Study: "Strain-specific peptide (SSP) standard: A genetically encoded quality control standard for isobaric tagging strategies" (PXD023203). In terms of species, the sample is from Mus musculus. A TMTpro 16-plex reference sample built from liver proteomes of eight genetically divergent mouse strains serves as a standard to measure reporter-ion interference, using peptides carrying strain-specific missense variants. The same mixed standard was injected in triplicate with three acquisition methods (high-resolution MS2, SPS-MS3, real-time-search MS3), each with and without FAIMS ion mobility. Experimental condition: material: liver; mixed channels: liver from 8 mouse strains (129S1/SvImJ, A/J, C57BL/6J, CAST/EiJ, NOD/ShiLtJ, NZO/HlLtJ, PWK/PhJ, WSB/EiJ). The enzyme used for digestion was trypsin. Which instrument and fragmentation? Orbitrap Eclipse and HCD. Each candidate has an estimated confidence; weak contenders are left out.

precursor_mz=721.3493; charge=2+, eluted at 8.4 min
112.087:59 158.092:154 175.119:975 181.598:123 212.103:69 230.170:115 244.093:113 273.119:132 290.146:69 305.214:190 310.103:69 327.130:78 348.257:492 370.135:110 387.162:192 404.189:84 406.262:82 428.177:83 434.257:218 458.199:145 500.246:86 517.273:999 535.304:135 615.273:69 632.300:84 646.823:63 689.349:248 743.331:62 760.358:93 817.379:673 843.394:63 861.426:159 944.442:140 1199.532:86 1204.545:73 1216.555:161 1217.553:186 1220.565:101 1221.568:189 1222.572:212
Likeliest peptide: (tmtpro)-ETM(ox)QDLNDR
Confidence: 99%
Calculated monoisotopic mass: 1440.6839 Da; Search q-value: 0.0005; Residues whose order the peaks leave open: none
Fragment annotation: y4 at 517.27, y1 at 175.12, prec-CH4SO(2+) at 689.35, b1 at 434.26, y3-NH3 at 387.16, intact tag at 305.21, b5-CH4SO at 861.43, y1-NH3 at 158.09, y8-CH4SO at 944.44, b2 at 535.30, y2-NH3 at 273.12, internal QD at 244.09, y6 at 760.36, y4-NH3 at 500.25, y3 at 404.19, y5 at 632.30, a1 at 406.26, y2 at 290.15, y5-NH3 at 615.27, y7-CH4SO at 843.39, y6-NH3 at 743.33, immonium R-NH3 at 112.09